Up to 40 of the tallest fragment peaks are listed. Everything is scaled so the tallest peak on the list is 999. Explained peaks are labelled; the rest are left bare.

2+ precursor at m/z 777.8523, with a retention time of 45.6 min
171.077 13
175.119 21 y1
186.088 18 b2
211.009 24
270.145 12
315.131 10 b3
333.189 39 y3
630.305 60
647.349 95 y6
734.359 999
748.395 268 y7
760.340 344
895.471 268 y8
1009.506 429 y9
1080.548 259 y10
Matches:
#1 ANEC(+57.02)ANFTTNVSAR | very high, 99%
Mods: carbamidomethylation on C4
Elemental formula: C62H99N21O24S
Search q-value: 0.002
From protein: Ankyrin-1 (ANK1, P16157)
Protein positions: 1197-1210
Protein's organism: Homo sapiens
Specificity: one end was not made by the enzyme

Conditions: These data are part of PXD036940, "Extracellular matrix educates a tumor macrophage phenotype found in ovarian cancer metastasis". The biological material was derived from Homo sapiens. Protein digestion was performed with trypsin. Acquisition was done on Q Exactive.